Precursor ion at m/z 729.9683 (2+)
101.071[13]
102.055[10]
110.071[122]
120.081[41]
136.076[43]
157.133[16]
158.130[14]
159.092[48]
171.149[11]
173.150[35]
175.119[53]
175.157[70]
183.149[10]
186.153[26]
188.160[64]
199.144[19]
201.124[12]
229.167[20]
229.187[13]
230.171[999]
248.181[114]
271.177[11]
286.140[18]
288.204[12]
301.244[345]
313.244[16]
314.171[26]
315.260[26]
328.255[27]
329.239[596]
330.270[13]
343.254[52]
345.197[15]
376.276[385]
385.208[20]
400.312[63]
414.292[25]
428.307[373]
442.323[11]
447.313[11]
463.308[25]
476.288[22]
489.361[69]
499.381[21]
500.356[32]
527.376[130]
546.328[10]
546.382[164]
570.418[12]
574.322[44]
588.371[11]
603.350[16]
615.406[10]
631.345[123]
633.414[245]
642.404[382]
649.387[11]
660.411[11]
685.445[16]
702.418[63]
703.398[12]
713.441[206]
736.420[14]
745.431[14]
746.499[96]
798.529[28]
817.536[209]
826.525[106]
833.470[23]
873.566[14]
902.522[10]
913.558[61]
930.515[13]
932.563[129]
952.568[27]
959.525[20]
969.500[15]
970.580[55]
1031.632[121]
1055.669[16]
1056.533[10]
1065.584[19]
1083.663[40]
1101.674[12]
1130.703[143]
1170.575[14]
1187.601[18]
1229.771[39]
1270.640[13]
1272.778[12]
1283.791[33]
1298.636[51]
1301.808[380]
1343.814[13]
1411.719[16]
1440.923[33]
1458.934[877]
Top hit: (+229.16)-VVVDALSGLK(+229.16) [0.99]
Chemical formula: C61[13C]8H121N13[15N]2O18; Bonds covered: 9 of 9; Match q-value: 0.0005; Species: Homo sapiens; Observed mass: 1457.922 Da
Marked peaks:
230.17 → tag ion
1458.93 → precursor
329.24 → b1
376.28 → y1
642.40 → b4
428.31 → b2
301.24 → a1
633.41 → y4
817.54 → y6
713.44 → b5
546.38 → y3
1130.70 → y9
527.38 → b3
932.56 → y7
1031.63 → y8
826.53 → b6
746.50 → y5
489.36 → y2
400.31 → a2
913.56 → b7
970.58 → b8
1083.66 → b9
798.53 → a6
952.57 → b8-H2O
314.17 → internal VVD
499.38 → a3
385.21 → internal VVDA
199.14 → internal VV
286.14 → internal VDA
685.45 → a5
1055.67 → a9
201.12 → internal LS
171.15 → internal VV-CO
615.41 → y4-H2O

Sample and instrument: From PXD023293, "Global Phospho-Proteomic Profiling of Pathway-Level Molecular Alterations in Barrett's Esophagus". The sample derives from Homo sapiens. Pilot study mapping proteome and phosphoproteome changes in Barrett's esophagus lesions versus paired adjacent normal squamous tissue and biopsies from non-Barrett's patients. Two cohorts of ten biopsies each (discovery, deeply fractionated; validation, shallow) were TMT-multiplexed, with phosphopeptide enrichment. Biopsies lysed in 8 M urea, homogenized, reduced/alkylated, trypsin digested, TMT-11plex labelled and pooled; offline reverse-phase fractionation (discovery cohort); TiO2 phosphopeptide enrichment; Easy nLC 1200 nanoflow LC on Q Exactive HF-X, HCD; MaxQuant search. Experimental condition: material: esophageal biopsy; multiplexed: Barrett's esophagus, paired adjacent normal and non-Barrett's control biopsies. The digestion used trypsin. The instrument in this experiment was Q Exactive HF-X. Fragment m/z values are singly charged equivalents where a charge could be assigned, and as recorded otherwise.